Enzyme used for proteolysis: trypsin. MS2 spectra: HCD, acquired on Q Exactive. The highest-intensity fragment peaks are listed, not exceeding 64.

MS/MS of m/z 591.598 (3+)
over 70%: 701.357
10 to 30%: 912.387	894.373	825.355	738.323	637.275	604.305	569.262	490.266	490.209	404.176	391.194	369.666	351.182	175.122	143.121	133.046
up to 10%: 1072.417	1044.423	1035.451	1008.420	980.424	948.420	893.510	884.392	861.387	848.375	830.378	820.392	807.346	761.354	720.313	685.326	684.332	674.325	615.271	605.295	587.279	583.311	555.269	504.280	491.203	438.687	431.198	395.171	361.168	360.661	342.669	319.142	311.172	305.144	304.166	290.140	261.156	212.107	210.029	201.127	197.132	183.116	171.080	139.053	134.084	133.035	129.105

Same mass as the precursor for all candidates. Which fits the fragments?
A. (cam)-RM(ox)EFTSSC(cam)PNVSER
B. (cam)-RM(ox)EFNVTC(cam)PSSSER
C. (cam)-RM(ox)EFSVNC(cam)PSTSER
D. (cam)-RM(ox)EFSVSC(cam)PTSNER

A, (cam)-RM(ox)EFTSSC(cam)PNVSER. Matched b and y ion counts: 18 for A, 7 for B, 8 for C and 6 for D.

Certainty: very likely
What each peak is: 311.172 internal PNV, 319.142 b4++, 342.669 y6-NH3++, 351.182 y6++, 360.661 b5-H2O++, 361.168 b2+, 369.666 b5++, 391.194 y3+, 404.176 b6-H2O++, 431.198 y7++, 490.209 b3+, 490.266 y4+, 587.279 y5-NH3+, 604.305 y5+, 637.275 b4+, 674.325 b5-CH4SO+, 684.332 y6-NH3+, 701.357 y6+, 720.313 b5-H2O+, 738.323 b5+, 761.354 b6-CH4SO+, 807.346 b6-H2O+, 825.355 b6+, 861.387 y7+, 884.392 a7+, 894.373 b7-H2O+, 912.387 b7+, 948.420 y8+, 1008.420 b8-CH4SO+, 1035.451 y9+, 1044.423 a8+, 1072.417 b8+